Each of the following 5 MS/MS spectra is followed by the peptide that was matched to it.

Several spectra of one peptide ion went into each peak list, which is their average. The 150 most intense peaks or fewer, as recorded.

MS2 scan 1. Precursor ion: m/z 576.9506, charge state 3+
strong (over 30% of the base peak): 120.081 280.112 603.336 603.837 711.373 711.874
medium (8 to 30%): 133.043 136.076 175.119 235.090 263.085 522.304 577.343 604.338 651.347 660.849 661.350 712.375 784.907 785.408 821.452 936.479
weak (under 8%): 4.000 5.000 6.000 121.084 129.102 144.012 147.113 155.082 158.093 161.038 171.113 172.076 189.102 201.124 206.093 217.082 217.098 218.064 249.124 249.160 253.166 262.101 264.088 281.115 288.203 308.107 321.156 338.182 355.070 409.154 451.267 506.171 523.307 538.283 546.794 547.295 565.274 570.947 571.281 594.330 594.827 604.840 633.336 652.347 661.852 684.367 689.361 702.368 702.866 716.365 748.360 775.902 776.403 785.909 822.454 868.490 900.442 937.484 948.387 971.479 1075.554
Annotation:
175.119  y(1)
338.182  y(2)
451.267  y(3)
522.304  y(4)
651.347  y(5)
821.452  y(7)
936.479  y(8)
546.794  y(9)(2+)
603.336  y(10)(2+)
660.849  y(11)(2+)
711.373  y(12)(2+)
784.907  y(13)(2+)
308.107  b(2)
409.154  b(3)
158.093  y(1)-NH3
321.156  y(2)-NH3
633.336  y(5)-H2O
1075.554  y(9)-NH3
538.283  y(9)-NH3(2+)
594.330  y(10)-H2O(2+)
594.827  y(10)-NH3(2+)
702.368  y(12)-H2O(2+)
775.902  y(13)-H2O(2+)
506.171  b(4)-H2O
948.387  b(8)-NH3
133.043  a(1)
280.112  a(2)
570.947  p-H2O(3+)
571.281  p-NH3(3+)
171.113  GI internal
217.082  TD internal
249.124  FT internal
120.081  imm(F)
136.076  imm(Y)
121.084  imm(F) iso1
281.115  a(2) iso1
523.307  y(4) iso1
547.295  y(9)(2+) iso1
603.837  y(10)(2+) iso1
604.338  y(10)(2+) iso2
604.840  y(10)(2+) iso3
652.347  y(5) iso1
661.350  y(11)(2+) iso1
661.852  y(11)(2+) iso2
702.866  y(12)-H2O(2+) iso1
711.874  y(12)(2+) iso1
712.375  y(12)(2+) iso2
776.403  y(13)-H2O(2+) iso1
785.408  y(13)(2+) iso1
785.909  y(13)(2+) iso2
822.454  y(7) iso1
937.484  y(8) iso1
Interpretation: C[+57.0215]FTDIRDGIEALYR - 0.99
Modified residues: carbamidomethylation on C1; Elemental formula: C75H117N21O24S

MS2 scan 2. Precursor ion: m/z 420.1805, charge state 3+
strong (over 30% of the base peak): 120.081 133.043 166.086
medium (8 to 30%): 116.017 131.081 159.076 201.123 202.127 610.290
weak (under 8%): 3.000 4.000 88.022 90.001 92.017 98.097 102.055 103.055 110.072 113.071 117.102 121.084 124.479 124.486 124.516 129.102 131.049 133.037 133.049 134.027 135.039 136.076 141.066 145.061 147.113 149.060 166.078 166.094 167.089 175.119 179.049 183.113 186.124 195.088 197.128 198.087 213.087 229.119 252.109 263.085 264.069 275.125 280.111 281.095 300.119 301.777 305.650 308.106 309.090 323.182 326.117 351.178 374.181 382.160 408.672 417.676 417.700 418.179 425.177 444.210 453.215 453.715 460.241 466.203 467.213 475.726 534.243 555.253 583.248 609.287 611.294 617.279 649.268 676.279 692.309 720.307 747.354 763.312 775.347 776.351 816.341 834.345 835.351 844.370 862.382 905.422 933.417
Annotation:
166.086  y(1)
326.117  y(2)
676.279  y(6)
159.076  b(2)
583.248  b(6)
720.307  b(7)
834.345  b(9)
417.676  b(9)(2+)
933.417  b(10)
467.213  b(10)(2+)
308.106  y(2)-H2O
141.066  b(2)-H2O
198.087  b(3)-H2O
816.341  b(9)-H2O
408.672  b(9)-H2O(2+)
131.081  a(2)
555.253  a(6)
692.309  a(7)
905.422  a(10)
145.061  SG internal
167.089  HG-CO internal
195.088  HG internal
252.109  HGG internal
275.125  HH internal
351.178  HGGV internal
425.177  GTEH internal
102.055  imm(E)
110.072  imm(H)
120.081  imm(F)
133.043  imm(C(cam))
121.084  imm(F) iso1
418.179  b(9)(2+) iso1
835.351  b(9) iso1
Interpretation: ASGTEHHGGVC[+57.0215]F - 0.99
Modified residues: carbamidomethylation on C11; Elemental formula: C52H75N17O18S

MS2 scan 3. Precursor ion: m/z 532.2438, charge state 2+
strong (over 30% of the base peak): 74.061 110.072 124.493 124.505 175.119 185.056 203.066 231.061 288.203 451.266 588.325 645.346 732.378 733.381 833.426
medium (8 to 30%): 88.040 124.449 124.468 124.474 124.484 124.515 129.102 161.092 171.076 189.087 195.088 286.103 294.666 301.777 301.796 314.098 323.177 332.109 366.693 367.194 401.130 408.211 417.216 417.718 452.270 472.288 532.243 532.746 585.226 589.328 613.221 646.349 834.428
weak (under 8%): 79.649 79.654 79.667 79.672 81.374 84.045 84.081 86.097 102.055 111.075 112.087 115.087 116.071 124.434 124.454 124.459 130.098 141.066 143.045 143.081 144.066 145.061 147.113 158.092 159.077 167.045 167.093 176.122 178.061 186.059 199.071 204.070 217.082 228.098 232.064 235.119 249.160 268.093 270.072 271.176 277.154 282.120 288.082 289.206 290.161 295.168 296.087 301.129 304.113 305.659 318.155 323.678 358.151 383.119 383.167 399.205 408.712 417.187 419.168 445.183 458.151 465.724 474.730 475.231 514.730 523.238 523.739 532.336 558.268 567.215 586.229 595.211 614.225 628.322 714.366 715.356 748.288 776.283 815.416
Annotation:
175.119  y(1)
288.203  y(2)
451.266  y(3)
588.325  y(4)
294.666  y(4)(2+)
645.346  y(5)
323.177  y(5)(2+)
732.378  y(6)
366.693  y(6)(2+)
833.426  y(7)
417.216  y(7)(2+)
474.730  y(8)(2+)
231.061  b(2)
332.109  b(3)
613.221  b(6)
776.283  b(7)
445.183  b(8)(2+)
158.092  y(1)-NH3
271.176  y(2)-NH3
628.322  y(5)-NH3
714.366  y(6)-H2O
715.356  y(6)-NH3
815.416  y(7)-H2O
408.211  y(7)-H2O(2+)
465.724  y(8)-H2O(2+)
314.098  b(3)-H2O
401.130  b(4)-H2O
458.151  b(5)-H2O
595.211  b(6)-H2O
88.040  a(1)
203.066  a(2)
304.113  a(3)
585.226  a(6)
748.288  a(7)
523.238  p-H2O(2+)
532.243  p(2+)
145.061  SG internal
161.092  TS-CO internal
167.093  GH-CO internal
171.076  TS-H2O internal
189.087  TS internal
195.088  GH internal
199.071  DT-H2O internal
217.082  DT internal
249.160  YL-CO internal
277.154  YL internal
282.120  SGH internal
301.129  HY internal
358.151  GHY internal
383.167  TSGH internal
74.061  imm(T)
86.097  imm(L/I)
110.072  imm(H)
112.087  imm(R-NH3)
111.075  imm(H) iso1
176.122  y(1) iso1
204.070  a(2) iso1
232.064  b(2) iso1
289.206  y(2) iso1
295.168  y(4)(2+) iso1
323.678  y(5)(2+) iso1
367.194  y(6)(2+) iso1
408.712  y(7)-H2O(2+) iso1
417.718  y(7)(2+) iso1
452.270  y(3) iso1
475.231  y(8)(2+) iso1
523.739  p-H2O(2+) iso1
532.746  p(2+) iso1
586.229  a(6) iso1
589.328  y(4) iso1
614.225  b(6) iso1
646.349  y(5) iso1
733.381  y(6) iso1
834.428  y(7) iso1
Interpretation: DDTSGHYLR - 0.99
Modified residues: none; Elemental formula: C44H66N14O17

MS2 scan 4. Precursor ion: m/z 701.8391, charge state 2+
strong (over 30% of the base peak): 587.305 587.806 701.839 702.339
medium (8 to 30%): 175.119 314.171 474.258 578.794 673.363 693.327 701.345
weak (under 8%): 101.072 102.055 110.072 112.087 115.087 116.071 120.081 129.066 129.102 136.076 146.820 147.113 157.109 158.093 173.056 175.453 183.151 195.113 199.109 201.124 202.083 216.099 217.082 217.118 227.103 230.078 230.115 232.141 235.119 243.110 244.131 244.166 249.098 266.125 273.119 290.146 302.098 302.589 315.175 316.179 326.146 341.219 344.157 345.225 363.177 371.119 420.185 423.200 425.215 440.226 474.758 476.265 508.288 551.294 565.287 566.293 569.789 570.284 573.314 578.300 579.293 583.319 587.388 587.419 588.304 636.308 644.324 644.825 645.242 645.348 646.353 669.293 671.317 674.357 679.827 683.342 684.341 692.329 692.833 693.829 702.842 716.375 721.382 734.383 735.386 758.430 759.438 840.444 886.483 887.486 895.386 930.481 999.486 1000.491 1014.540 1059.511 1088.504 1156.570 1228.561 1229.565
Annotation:
175.119  y(1)
232.141  y(2)
345.225  y(3)
508.288  y(4)
645.348  y(5)
758.430  y(6)
886.483  y(7)
1014.540  y(8)
551.294  y(9)(2+)
644.324  y(11)(2+)
173.056  b(2)
302.098  b(3)
645.242  b(6)
895.386  b(8)
1228.561  b(11)
157.109  y(1)-H2O
158.093  y(1)-NH3
371.119  b(4)-H2O
692.833  p-H2O(2+)
693.327  p-NH3(2+)
701.839  p(2+)
326.146  SQQ-H2O internal
344.157  SQQ internal
101.072  imm(Q)
102.055  imm(E)
110.072  imm(H)
112.087  imm(R-NH3)
136.076  imm(Y)
644.825  y(11)(2+) iso1
646.353  y(5) iso1
693.829  p-NH3(2+) iso1
702.339  p(2+) iso1
702.842  p(2+) iso2
759.438  y(6) iso1
887.486  y(7) iso1
1229.565  b(11) iso1
Interpretation: DGESQQIHYIGR - 0.99
Modified residues: none; Elemental formula: C59H91N19O21

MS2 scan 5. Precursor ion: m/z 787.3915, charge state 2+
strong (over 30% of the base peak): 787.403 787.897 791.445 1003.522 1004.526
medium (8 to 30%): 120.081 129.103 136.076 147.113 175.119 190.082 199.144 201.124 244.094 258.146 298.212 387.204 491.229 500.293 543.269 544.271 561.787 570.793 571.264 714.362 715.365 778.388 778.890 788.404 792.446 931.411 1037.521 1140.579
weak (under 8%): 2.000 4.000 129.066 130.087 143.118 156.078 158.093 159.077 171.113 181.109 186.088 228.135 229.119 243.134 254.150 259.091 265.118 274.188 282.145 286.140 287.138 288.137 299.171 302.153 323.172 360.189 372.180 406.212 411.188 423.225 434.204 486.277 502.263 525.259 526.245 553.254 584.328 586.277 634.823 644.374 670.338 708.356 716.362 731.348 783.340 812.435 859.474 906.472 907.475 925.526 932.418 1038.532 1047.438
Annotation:
175.119  y(1)
644.374  y(6)
791.445  y(7)
906.472  y(8)
1003.522  y(9)
502.263  y(9)(2+)
1140.579  y(10)
570.793  y(10)(2+)
634.823  y(12)(2+)
708.356  y(13)(2+)
159.077  b(2)
434.204  b(5)
571.264  b(6)
783.340  b(8)
158.093  y(1)-NH3
287.138  y(2)-NH3
561.787  y(10)-H2O(2+)
288.137  b(3)-H2O
553.254  b(6)-H2O
406.212  a(5)
543.269  a(6)
778.388  p-H2O(2+)
787.403  p(2+)
129.066  GA internal
143.118  VA-CO internal
171.113  VA internal
228.135  GVA internal
243.134  LE internal
120.081  imm(F)
544.271  a(6) iso1
778.890  p-H2O(2+) iso1
787.897  p(2+) iso1
788.404  p(2+) iso2
792.446  y(7) iso1
907.475  y(8) iso1
1004.526  y(9) iso1
Interpretation: ASFGAHPDFGVALER - 0.99
Modified residues: none; Elemental formula: C71H104N20O21

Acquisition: Organism of origin: Escherichia coli. Dissociation method: HCD.